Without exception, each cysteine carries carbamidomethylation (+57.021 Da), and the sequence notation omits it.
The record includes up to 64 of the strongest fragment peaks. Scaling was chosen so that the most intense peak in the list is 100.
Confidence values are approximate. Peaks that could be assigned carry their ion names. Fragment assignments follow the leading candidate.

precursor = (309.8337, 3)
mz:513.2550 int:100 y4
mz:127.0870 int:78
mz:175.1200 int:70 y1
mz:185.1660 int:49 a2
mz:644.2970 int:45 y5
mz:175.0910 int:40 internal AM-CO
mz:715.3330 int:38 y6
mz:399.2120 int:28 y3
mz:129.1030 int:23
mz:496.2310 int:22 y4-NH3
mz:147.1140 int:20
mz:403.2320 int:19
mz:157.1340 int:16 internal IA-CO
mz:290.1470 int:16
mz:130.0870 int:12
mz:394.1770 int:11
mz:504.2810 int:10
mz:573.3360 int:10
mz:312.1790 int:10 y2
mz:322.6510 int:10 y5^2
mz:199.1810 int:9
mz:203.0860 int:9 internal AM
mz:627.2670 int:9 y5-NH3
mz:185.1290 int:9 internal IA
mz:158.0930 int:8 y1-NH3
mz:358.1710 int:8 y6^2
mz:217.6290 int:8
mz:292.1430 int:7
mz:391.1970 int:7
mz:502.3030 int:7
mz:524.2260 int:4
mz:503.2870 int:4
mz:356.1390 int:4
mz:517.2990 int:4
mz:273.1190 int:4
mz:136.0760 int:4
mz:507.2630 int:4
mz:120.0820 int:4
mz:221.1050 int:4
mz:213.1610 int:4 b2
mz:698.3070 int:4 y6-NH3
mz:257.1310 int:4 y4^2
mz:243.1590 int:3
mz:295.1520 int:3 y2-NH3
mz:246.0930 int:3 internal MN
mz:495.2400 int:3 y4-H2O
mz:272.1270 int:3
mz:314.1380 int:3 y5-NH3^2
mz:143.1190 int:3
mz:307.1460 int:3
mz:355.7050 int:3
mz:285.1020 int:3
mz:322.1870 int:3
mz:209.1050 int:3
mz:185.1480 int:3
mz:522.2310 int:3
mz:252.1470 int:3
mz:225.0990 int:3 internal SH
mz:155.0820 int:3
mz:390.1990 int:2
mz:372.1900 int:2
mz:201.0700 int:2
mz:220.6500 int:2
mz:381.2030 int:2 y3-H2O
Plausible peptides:
#1 VIAMNSHR, almost certain, 99%
Modified residues: none
Molecular formula: C38H66N14O11S
Mass error: +3.9 ppm
Cleavages seen: 6 of 7
Order taken from the database: V1-I2

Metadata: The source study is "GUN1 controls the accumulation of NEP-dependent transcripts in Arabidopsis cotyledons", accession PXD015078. The sample was prepared from Arabidopsis thaliana. Experimental condition: strain: Col-0; genotype: wild type; material: seedlings (cotyledons); treatment: none (no lincomycin); time: 6 days after sowing; extract: soluble protein fraction. The protein sample was treated with trypsin for digestion. The spectra were recorded on Q Exactive.